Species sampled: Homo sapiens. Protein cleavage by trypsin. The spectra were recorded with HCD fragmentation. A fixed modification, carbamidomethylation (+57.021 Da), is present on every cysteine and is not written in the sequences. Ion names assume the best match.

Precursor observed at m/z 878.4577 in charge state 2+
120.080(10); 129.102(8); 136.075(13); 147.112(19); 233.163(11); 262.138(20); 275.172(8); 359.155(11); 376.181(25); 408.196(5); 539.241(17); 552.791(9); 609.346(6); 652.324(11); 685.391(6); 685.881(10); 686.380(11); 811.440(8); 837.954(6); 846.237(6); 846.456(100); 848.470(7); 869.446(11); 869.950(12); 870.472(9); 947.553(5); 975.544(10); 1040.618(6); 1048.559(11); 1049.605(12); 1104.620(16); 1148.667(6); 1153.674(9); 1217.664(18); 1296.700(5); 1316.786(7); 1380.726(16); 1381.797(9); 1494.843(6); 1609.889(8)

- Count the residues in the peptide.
  14 residues.

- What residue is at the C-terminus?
  Lysine (K).

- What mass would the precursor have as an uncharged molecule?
  1754.901 Da, obtained as 2 × (m/z − 1.00728).

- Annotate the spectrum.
  147.112 y1, 262.138 y2, 376.181 y3, 539.241 y4, 652.324 y5, 408.196 b3, 975.544 b8, 552.791 b9(2+), 1217.664 b10, 609.346 b10(2+), 1380.726 b11, 129.102 y1-H2O, 359.155 y3-NH3, 1153.674 b10-CH4SO, 233.163 a2, 846.456 precursor-CH4SO(2+), 869.446 precursor-H2O(2+), 869.950 precursor-NH3(2+), 120.080 immonium F, 136.075 immonium Y

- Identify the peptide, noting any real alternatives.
  FLM(+15.99)LNRAIELYNDK
Assignment confidence: almost certain

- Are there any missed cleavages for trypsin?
  1, located after R6.

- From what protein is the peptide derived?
  Ubiquitin thioesterase otulin (OTULIN, Q96BN8), residues 234 to 247.

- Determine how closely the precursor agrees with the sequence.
  The error is -1.0 ppm relative to the theoretical m/z of 878.4585.